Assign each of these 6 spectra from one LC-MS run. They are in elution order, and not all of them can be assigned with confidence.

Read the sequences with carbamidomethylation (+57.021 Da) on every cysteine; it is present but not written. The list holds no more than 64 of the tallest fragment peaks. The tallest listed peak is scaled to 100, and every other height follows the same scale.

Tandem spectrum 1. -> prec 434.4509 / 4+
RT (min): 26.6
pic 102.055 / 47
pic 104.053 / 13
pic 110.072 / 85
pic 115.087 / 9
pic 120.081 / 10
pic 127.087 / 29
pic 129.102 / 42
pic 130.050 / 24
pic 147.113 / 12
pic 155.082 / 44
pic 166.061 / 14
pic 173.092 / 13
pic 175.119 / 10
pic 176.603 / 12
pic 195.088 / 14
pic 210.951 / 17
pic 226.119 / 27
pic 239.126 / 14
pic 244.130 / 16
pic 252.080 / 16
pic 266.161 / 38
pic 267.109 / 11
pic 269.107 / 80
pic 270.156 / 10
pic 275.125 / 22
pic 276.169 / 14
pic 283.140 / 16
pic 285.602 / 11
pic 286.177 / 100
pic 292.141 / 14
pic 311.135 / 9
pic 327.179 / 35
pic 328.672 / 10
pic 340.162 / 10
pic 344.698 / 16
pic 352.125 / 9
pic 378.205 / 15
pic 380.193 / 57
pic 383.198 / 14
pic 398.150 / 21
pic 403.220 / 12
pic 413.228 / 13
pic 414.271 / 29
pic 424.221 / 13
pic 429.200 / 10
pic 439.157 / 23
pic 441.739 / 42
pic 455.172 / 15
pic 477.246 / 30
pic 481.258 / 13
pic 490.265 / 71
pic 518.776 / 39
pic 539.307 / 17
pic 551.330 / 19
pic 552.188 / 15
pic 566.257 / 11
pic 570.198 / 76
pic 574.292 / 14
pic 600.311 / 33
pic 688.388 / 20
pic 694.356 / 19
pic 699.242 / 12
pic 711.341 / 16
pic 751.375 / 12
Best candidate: MHEGDEGPGHHHKPGL - very strong, 99%
Precursor mass error: +3.0 ppm
Share of listed intensity explained: 67%
Organism: Homo sapiens
Measured neutral mass: 1733.774 Da
Order not shown by the fragments: M1-H2, P14-L16
Fragment annotation: 102.055 = imm E; 104.053 = imm M; 110.072 = imm H; 127.087 = internal GP-CO; 155.082 = internal GP; 195.088 = internal GH; 266.161 = internal HK; 267.109 = internal HE; 269.107 = b2; 275.125 = internal HH; 276.169 = y5++; 285.602 = b5++; 286.177 = y3; 292.141 = internal PGH; 327.179 = y9+++; 344.698 = y6++; 398.150 = b3; 403.220 = internal HHK; 413.228 = y7++; 414.271 = y4; 429.200 = internal PGHH; 439.157 = internal HEGD; 441.739 = y8++; 455.172 = b4; 490.265 = y9++; 518.776 = y10++; 551.330 = y5; 552.188 = b5-H2O; 566.257 = internal PGHHH; 570.198 = b5; 574.292 = y11-H2O++; 688.388 = y6; 694.356 = internal PGHHHK; 699.242 = b6
Probable co-eluting peptide: PQGPPPQGGNKPQ/3 at m/z 434.56, with 226.119 = b2; 244.130 = y2; 283.140 = b3; 380.193 = b4; 477.246 = b5; 600.311 = y6

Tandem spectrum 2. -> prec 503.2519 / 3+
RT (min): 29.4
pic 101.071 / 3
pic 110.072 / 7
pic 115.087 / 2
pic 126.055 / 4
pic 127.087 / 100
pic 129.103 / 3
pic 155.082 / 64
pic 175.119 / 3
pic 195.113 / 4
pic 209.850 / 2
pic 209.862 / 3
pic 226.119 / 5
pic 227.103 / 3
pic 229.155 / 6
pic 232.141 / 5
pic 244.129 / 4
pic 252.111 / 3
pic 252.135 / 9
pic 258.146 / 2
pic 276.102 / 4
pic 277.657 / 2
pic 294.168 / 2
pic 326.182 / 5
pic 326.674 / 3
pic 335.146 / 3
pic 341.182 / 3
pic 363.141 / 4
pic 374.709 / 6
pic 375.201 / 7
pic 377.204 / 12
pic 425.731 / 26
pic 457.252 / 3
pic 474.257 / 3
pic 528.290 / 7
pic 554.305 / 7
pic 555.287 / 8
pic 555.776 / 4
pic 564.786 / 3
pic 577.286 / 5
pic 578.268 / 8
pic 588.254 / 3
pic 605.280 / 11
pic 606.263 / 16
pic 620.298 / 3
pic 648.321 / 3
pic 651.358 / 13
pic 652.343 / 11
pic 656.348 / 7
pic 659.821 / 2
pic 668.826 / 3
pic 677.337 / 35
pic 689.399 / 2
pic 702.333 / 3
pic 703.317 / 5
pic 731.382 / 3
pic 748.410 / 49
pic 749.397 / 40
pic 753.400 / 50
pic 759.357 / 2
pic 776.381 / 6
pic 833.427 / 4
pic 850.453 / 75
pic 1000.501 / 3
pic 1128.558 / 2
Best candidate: GPPQQ(+0.98)GGHPPPPQGR - strong, 90%
Precursor mass error: +0.7 ppm
Share of listed intensity explained: 50%
Organism: Homo sapiens
Measured neutral mass: 1506.734 Da
Order not shown by the fragments: G1-P2, Q5-H8, P12-Q13
Fragment annotation: 101.071 = imm Q; 110.072 = imm H; 127.087 = a2; 155.082 = b2; 175.119 = y1; 195.113 = internal PP; 226.119 = internal PQ; 232.141 = y2; 252.111 = internal GGH; 252.135 = b3; 277.657 = y5++; 326.182 = y6++; 374.709 = y7++; 457.252 = y4; 554.305 = y5; 564.786 = y11++; 606.263 = internal PQQ(+0.98)GGH; 620.298 = y12-NH3++; 651.358 = y6; 668.826 = y13-NH3++; 677.337 = y13++; 731.382 = y7-NH3; 748.410 = y7; 1128.558 = y11

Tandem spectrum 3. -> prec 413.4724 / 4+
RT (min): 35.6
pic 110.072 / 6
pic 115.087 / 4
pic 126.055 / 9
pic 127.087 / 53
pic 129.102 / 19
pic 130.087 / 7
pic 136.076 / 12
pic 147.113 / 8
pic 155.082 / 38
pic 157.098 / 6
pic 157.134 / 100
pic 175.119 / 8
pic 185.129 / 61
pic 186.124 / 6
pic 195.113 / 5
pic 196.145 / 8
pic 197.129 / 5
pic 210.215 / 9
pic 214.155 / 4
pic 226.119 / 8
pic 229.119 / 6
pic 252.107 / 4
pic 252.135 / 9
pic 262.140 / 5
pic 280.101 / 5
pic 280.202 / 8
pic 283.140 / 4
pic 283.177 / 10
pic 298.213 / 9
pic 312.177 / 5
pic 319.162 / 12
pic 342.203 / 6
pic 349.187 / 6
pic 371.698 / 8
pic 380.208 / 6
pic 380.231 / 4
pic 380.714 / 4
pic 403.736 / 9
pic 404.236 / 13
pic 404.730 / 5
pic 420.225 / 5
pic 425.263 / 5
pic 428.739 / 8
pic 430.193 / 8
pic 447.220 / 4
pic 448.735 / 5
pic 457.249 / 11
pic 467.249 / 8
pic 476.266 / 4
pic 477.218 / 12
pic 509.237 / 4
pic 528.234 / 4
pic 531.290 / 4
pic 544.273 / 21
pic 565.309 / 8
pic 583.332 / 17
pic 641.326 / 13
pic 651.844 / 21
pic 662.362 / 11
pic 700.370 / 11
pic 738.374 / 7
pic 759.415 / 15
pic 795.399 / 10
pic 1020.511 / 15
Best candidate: GPPPPGKPQGPPPQGDK - very strong, 99%
Precursor mass error: +4.8 ppm
Share of listed intensity explained: 44%
Measured neutral mass: 1649.860 Da
Order not shown by the fragments: G1-P2, P5-K7, P8-Q9
Fragment annotation: 127.087 = a2; 129.102 = y1-H2O; 130.087 = y1-NH3; 147.113 = y1; 155.082 = b2; 252.135 = b3; 262.140 = y2; 283.140 = internal PQG; 283.177 = internal PGK; 319.162 = y3; 349.187 = b4; 380.231 = internal PPGK; 420.225 = b9-NH3++; 428.739 = b9++; 430.193 = y4-NH3; 447.220 = y4; 448.735 = b10-NH3++; 457.249 = b10++; 467.249 = y14+++; 544.273 = y5; 565.309 = internal PGKPQG; 641.326 = y6; 651.844 = y13++; 700.370 = y14++; 738.374 = y7; 795.399 = y8; 1020.511 = y10

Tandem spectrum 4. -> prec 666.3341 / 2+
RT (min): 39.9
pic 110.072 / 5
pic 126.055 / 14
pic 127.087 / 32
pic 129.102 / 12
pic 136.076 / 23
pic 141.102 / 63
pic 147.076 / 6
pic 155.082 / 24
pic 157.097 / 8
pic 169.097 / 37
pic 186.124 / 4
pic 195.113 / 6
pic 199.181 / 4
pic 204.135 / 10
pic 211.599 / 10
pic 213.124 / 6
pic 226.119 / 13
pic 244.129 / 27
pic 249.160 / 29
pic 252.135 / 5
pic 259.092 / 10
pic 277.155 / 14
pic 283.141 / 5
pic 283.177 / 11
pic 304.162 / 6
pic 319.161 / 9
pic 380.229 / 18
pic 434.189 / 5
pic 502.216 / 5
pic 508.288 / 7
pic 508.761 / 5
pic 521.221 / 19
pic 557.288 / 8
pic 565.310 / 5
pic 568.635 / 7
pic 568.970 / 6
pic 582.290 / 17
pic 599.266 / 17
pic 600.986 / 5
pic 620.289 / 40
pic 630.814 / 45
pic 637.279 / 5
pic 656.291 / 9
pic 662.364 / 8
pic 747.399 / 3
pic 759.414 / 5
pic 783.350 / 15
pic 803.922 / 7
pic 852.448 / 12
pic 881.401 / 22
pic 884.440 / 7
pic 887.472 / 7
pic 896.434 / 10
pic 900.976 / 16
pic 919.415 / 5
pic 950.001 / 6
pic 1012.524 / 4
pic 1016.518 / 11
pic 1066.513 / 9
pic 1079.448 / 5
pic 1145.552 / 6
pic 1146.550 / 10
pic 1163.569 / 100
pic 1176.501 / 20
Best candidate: APPGKPQGPPQQ(+0.98)E - moderate, 80% or APPGKPQGPPQ(+0.98)QE - very weak, 20%
Measured neutral mass: 1330.654 Da
Fragment annotation for the first candidate: 141.102 = a2; 169.097 = b2; 252.135 = internal PPG; 259.092 = y2-H2O; 283.141 = internal PQG; 283.177 = internal PGK; 380.229 = internal PPGK; 502.216 = y4; 508.288 = internal PGKPQ; 565.310 = internal PGKPQG; 582.290 = y11++; 599.266 = y5; 630.814 = y12++; 656.291 = y6; 881.401 = y8; 1066.513 = y10; 1145.552 = y11-H2O; 1146.550 = y11-NH3; 1163.569 = y11

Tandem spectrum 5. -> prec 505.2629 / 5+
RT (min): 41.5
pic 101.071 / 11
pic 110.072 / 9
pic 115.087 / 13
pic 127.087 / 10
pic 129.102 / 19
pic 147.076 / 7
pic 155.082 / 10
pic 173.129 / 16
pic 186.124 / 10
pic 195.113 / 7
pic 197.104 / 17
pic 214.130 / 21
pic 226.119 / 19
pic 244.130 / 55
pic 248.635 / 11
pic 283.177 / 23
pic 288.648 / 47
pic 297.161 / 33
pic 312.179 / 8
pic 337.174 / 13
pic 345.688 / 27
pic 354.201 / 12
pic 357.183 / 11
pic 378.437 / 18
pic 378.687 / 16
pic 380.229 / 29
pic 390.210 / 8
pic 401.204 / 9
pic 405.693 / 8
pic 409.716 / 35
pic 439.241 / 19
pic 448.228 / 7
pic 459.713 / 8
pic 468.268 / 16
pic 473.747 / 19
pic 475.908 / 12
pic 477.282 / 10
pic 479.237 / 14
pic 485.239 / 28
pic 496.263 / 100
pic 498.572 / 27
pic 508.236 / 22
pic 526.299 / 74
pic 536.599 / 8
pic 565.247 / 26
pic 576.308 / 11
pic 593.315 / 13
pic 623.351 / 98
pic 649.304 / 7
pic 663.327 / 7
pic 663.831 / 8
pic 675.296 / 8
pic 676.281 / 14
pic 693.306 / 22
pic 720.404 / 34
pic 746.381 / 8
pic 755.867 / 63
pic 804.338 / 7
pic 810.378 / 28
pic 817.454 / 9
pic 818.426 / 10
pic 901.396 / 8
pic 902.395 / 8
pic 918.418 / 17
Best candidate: GRPQGPPQQGGHQQGPPPPPPGKPQ with an M+1 precursor - strong, 90%
Share of listed intensity explained: 72%
Organism: Homo sapiens
Measured neutral mass: 2521.278 Da (M+1 peak)
Order not shown by the fragments: G1-R2, P3-Q4, G10-Q13, P21-K23
Fragment annotation: 101.071 = imm Q; 110.072 = imm H; 127.087 = internal GP-CO; 147.076 = y1; 155.082 = internal GP; 186.124 = internal GK; 195.113 = internal PP; 197.104 = b2-NH3; 214.130 = b2; 226.119 = y2-H2O; 244.130 = y2; 248.635 = b5++; 283.177 = internal PGK; 288.648 = b6-NH3++; 297.161 = b6++; 312.179 = y6++; 337.174 = b7-NH3++; 345.688 = b7++; 380.229 = internal PPGK; 401.204 = b8-NH3++; 409.716 = b8++; 439.241 = b4; 468.268 = a5; 473.747 = b9++; 477.282 = internal PPPGK; 479.237 = b5-NH3; 485.239 = b14+++; 496.263 = b5; 526.299 = y5; 536.599 = b16+++; 593.315 = b6; 623.351 = y6; 663.327 = b13++; 663.831 = b13++ isotope; 720.404 = y7; 755.867 = b15++; 817.454 = y8; 818.426 = b8

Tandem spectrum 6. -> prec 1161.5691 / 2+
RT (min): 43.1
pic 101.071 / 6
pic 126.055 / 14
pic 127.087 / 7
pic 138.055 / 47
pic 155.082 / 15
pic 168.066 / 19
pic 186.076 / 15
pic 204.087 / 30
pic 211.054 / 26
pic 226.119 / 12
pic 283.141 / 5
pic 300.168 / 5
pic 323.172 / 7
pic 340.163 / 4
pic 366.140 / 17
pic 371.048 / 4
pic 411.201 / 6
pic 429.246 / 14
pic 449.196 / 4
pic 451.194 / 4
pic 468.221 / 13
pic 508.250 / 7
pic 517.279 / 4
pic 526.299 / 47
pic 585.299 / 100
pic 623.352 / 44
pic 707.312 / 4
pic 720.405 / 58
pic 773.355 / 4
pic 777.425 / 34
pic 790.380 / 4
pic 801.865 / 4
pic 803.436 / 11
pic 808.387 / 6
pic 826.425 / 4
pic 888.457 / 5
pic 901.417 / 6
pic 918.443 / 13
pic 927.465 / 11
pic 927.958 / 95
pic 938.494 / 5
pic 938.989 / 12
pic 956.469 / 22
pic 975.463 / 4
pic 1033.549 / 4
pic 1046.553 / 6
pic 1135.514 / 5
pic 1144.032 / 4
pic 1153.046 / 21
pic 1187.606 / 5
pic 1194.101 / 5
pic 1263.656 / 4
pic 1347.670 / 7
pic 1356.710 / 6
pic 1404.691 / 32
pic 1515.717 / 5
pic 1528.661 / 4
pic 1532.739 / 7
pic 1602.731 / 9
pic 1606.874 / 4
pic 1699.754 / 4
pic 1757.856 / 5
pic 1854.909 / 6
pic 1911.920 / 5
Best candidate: GPQQGPPQQGGQQ(+0.98)QQGPPPPQGK - weak, 60% or GPQQGPPQQGGQ(+0.98)QQQGPPPPQGK - very weak, 35%
Organism: Homo sapiens
Measured neutral mass: 2321.124 Da
Fragment annotation for the first candidate: 101.071 = imm Q; 127.087 = a2; 155.082 = b2; 226.119 = internal PQ; 283.141 = b3; 323.172 = internal PPQ; 411.201 = b4; 429.246 = y4; 451.194 = b5-NH3; 468.221 = b5; 508.250 = internal PQQGP; 517.279 = internal PPPPQ; 526.299 = y5; 623.352 = y6; 720.405 = y7; 773.355 = b8-NH3; 777.425 = y8; 790.380 = b8; 888.457 = y9-NH3; 901.417 = b9-NH3; 918.443 = b9; 927.958 = y18++; 956.469 = y19++; 975.463 = b10; 1033.549 = y10; 1153.046 = precursor-NH3++; 1347.670 = y13; 1404.691 = y14; 1515.717 = y15-NH3; 1532.739 = y15; 1602.731 = b16; 1757.856 = y17; 1854.909 = y18; 1911.920 = y19

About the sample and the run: This sample is of Homo sapiens origin. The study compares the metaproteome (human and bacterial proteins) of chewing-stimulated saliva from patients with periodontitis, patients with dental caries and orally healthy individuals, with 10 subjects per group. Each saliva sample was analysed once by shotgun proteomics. Recorded for this sample: material: stimulated saliva; extract: LysC and trypsin digest; method: nano-LC C18 reversed phase, Q Exactive HF, top12 DDA HCD. Fragmentation type: HCD.